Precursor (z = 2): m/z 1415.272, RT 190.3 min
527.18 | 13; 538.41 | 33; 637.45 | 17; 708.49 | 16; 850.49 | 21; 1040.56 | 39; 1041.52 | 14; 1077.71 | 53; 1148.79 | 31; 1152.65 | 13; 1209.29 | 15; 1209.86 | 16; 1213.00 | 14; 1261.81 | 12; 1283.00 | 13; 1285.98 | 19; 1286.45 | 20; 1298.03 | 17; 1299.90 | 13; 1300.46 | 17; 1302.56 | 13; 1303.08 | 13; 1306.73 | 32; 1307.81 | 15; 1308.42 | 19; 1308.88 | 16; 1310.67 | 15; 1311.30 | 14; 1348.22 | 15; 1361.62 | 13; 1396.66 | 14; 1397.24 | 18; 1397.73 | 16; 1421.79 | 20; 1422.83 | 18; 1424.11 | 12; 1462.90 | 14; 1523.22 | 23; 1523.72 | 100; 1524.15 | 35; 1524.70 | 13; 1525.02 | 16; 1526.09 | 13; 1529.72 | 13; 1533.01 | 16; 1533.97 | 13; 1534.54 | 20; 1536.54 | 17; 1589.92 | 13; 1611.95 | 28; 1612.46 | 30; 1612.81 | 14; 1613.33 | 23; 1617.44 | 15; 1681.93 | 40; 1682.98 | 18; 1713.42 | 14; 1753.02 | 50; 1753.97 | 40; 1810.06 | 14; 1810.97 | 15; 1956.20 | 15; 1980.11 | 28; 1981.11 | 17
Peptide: [Acetyl]-GDQALSFLK[iTRAQ8plex]DFLAGGIAAAVSK[iTRAQ8plex] (confidence 99%)
Modified residues: acetylation on the N-terminus, an iTRAQ 8-plex tag on K9 and an iTRAQ 8-plex tag on K22
Elemental formula: C115[13C]14H209N31[15N]2O37
Calculated monoisotopic mass: 2828.5898 Da
Matched intensity: 48%
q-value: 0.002
Source protein: ADP/ATP translocase 1 (Slc25a4, P48962)
Residues: 2-23
Neutral mass: 2828.529 Da
Residues the ladder does not order: G1-D2, Q3-L5, S6-L8, G15-I16, S21-K22
Peak labels: 527.18: b5, 538.41: y2, 637.45: y3, 708.49: y4, 850.49: y6, 1077.71: y9, 1148.79: y10, 1261.81: y11, 1306.73: b9, 1307.81: b9 isotope, 1308.42: y20++, 1421.79: b10, 1422.83: b10 isotope, 1523.72: y13, 1681.93: b12, 1682.98: b12 isotope, 1753.02: b13, 1753.97: b13 isotope, 1810.06: b14, 1810.97: b14 isotope, 1956.20: y14, 1980.11: b16, 1981.11: b16 isotope

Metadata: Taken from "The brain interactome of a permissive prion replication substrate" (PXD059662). The biological source of the sample is Mus musculus. Digested with trypsin. Acquisition details: instrument Orbitrap Fusion, fragmentation CID. Fragment tolerance: 0.5 m/z.